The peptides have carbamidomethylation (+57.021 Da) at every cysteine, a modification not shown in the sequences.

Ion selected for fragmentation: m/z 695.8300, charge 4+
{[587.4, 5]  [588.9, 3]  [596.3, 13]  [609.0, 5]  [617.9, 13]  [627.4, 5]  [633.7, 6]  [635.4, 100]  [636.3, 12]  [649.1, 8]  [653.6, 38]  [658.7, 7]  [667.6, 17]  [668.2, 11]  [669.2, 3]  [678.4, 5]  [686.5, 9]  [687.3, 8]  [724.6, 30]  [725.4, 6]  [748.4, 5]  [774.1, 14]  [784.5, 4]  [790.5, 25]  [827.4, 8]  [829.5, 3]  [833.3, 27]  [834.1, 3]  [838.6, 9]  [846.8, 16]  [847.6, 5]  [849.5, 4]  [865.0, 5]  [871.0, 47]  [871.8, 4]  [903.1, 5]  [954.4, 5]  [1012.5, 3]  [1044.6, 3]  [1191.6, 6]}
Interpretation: GILEGNKYTEEVIYKEENMDYDK - 90%
Mods: none
Monoisotopic mass: 2779.2898 Da
Mass error: +0.4 ppm
Cleavages seen: 6 of 22
Measured neutral mass: 2779.291 Da
Stretches of unproven order: G1-I2, E4-E10, Y14-K23
Peak labels:
{[587.4, 5](?)  [588.9, 3](?)  [596.3, 13](?)  [609.0, 5](?)  [617.9, 13](b11^2+)  [627.4, 5](?)  [633.7, 6](?)  [635.4, 100](?)  [636.3, 12](?)  [649.1, 8](?)  [653.6, 38](?)  [658.7, 7](?)  [667.6, 17](b12^2+)  [668.2, 11](y10^2+)  [669.2, 3](?)  [678.4, 5](?)  [686.5, 9](?)  [687.3, 8](?)  [724.6, 30](y11^2+)  [725.4, 6](?)  [748.4, 5](?)  [774.1, 14](y12^2+)  [784.5, 4](?)  [790.5, 25](?)  [827.4, 8](?)  [829.5, 3](?)  [833.3, 27](y20^3+)  [834.1, 3](?)  [838.6, 9](y13^2+)  [846.8, 16](?)  [847.6, 5](?)  [849.5, 4](?)  [865.0, 5](?)  [871.0, 47](y21^3+)  [871.8, 4](?)  [903.1, 5](?)  [954.4, 5](?)  [1012.5, 3](?)  [1044.6, 3](?)  [1191.6, 6](?)}

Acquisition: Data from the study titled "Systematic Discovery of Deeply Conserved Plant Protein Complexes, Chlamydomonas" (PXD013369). Material from Chlamydomonas reinhardtii was analysed. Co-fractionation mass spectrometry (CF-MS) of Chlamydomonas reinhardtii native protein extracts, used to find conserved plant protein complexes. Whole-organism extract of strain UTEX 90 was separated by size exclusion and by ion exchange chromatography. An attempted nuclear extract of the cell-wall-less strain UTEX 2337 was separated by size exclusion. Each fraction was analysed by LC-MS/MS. Recorded for this sample: run type: fraction series; strain: UTEX 2337 (cell wall-less); material: whole cells; extract: nuclear extract (CelLytic PN kit); method: size exclusion fractionation (BioSep-SEC-s4000), Orbitrap Fusion; fraction: 27. The protease used was trypsin. Expect fragment mass errors of up to 0.5 m/z.